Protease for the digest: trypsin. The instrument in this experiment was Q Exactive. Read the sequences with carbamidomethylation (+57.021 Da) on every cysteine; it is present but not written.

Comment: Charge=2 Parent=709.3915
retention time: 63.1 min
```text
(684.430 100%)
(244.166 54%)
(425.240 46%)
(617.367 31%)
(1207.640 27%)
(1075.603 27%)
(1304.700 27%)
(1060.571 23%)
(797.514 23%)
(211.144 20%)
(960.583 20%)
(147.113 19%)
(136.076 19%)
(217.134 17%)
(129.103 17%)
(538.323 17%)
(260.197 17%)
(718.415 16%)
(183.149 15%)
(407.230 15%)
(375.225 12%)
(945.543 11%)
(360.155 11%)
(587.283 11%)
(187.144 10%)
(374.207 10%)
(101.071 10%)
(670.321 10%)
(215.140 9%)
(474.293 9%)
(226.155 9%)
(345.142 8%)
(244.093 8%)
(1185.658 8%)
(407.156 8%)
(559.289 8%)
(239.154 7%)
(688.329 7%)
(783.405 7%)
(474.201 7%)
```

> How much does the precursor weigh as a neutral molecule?
Subtract 1.00728 from the m/z and multiply the result by 2: 1416.768 Da.

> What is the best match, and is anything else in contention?
- IPFDNLTPLYPK (confidence 99%)

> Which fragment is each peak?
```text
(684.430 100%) none
(244.166 54%) y2
(425.240 46%) none
(617.367 31%) y5
(1207.640 27%) y10
(1075.603 27%) none
(1304.700 27%) y11
(1060.571 23%) y9
(797.514 23%) none
(211.144 20%) b2
(960.583 20%) none
(147.113 19%) y1
(136.076 19%) imm Y
(217.134 17%) none
(129.103 17%) y1-H2O
(538.323 17%) none
(260.197 17%) none
(718.415 16%) y6
(183.149 15%) a2
(407.230 15%) y3
(375.225 12%) none
(945.543 11%) y8
(360.155 11%) internal PFD
(587.283 11%) b5
(187.144 10%) none
(374.207 10%) internal PLY
(101.071 10%) none
(670.321 10%) none
(215.140 9%) none
(474.293 9%) none
(226.155 9%) y2-H2O
(345.142 8%) none
(244.093 8%) none
(1185.658 8%) none
(407.156 8%) none
(559.289 8%) a5
(239.154 7%) none
(688.329 7%) internal PFDNLT
(783.405 7%) b7-H2O
(474.201 7%) internal PFDN
```
Another precursor seems to contribute: LTQDYLPLVDIK/2 at m/z 709.40, with b2 215.140, y2 260.197, y3 375.225, y4 474.293, y6 684.430, y7 797.514, y8 960.583, y9 1075.603